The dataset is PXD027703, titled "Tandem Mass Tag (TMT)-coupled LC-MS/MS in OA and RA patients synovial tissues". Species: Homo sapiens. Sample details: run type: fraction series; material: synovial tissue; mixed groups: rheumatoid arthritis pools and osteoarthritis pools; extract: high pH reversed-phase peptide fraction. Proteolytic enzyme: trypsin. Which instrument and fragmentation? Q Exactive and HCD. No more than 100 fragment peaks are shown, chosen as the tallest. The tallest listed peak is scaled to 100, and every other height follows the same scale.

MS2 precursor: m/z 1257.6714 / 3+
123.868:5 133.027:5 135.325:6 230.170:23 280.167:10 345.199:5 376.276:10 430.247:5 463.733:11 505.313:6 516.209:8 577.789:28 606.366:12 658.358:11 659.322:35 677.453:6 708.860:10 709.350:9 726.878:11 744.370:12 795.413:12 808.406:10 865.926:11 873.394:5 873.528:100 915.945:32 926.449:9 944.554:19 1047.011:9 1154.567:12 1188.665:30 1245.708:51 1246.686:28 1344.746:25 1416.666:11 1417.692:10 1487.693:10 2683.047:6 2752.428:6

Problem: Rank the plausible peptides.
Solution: (tmt)-EALDHMVEYVAQNTPVTWLVGPFAPGITEK(tmt)
ID confidence: 99%

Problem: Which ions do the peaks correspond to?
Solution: 376.276 y1 | 505.313 y2 | 606.366 y3 | 873.528 y6 | 944.554 y7 | 1188.665 y9 | 1245.708 y10 | 1344.746 y11 | 430.247 b2 | 658.358 b4 | 795.413 b5 | 926.449 b6 | 463.733 b6++ | 1154.567 b8 | 577.789 b8++ | 659.322 b9++ | 708.860 b10++ | 744.370 b11++ | 808.406 b12++ | 915.945 b14++ | 230.170 tag ion

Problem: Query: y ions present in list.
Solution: y1, y2, y3, y6, y7, y9, y10 and y11.

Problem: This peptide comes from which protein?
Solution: Perilipin-3 (PLIN3, O60664), residues 399 to 428.

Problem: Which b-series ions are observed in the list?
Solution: b2, b4, b5, b6, b8, b9, b10, b11, b12 and b14.

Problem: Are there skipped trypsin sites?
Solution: None present.